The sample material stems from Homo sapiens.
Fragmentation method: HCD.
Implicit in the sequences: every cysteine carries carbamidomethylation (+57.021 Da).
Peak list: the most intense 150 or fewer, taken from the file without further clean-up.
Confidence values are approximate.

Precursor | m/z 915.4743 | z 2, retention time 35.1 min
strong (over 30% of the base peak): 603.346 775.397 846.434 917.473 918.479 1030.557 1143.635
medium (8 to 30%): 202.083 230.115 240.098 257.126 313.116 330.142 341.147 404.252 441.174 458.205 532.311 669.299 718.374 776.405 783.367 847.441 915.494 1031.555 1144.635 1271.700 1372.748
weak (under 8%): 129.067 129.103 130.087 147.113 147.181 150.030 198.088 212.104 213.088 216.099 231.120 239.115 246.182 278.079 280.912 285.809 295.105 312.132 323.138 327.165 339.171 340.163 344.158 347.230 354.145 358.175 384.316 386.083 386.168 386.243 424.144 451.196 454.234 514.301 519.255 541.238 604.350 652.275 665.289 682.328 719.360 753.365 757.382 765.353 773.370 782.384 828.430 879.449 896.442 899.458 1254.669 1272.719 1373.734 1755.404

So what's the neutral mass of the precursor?
Subtract 1.00728 from the m/z and multiply the result by 2: 1828.934 Da.

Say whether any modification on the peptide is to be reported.
The answer is no.

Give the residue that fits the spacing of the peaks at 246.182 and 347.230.
The gap comes to 101.048. The residue that fits is threonine (T), residue mass 101.048.

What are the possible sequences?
{"NSQQTQLLAAGDAQGTVK": "99%"}

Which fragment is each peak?
129.067 -> int AG, 129.103 -> y1-H2O, 130.087 -> y1-NH3, 147.113 -> y1, 198.088 -> int SQ-H2O, 202.083 -> b2, 212.104 -> int QT-H2O, 216.099 -> int SQ, 230.115 -> int QT, 231.120 -> int QT isotope, 246.182 -> y2, 257.126 -> int QQ, 312.132 -> b3-H2O, 313.116 -> b3-NH3, 330.142 -> b3, 340.163 -> int QQT-H2O, 344.158 -> int SQQ, 347.230 -> y3, 358.175 -> int QQT, 386.243 -> y4-H2O, 404.252 -> y4, 441.174 -> b4-NH3, 458.205 -> b4, 514.301 -> y5-H2O, 532.311 -> y5, 541.238 -> b5-H2O, 603.346 -> y6, 604.350 -> y6 isotope, 669.299 -> b6-H2O, 718.374 -> y7, 757.382 -> y8-H2O, 775.397 -> y8, 776.405 -> y8 isotope, 782.384 -> b7-H2O, 783.367 -> b7-NH3, 828.430 -> y9-H2O, 846.434 -> y9, 847.441 -> y9 isotope, 896.442 -> b8-NH3, 899.458 -> y10-H2O, 917.473 -> y10, 918.479 -> y10 isotope, 1030.557 -> y11, 1031.555 -> y11 isotope, 1143.635 -> y12, 1144.635 -> y12 isotope, 1254.669 -> y13-NH3, 1271.700 -> y13, 1372.748 -> y14

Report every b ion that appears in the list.
b2, b3 and b4.

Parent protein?
Cytoplasmic dynein 2 intermediate chain 2 (DYNC2I2, Q96EX3), residues 491 to 508.

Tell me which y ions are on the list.
y1, y2, y3, y4, y5, y6, y7, y8, y9, y10, y11, y12, y13 and y14.

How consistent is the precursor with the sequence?
The error is +3.4 ppm, given a calculated m/z of 915.4712.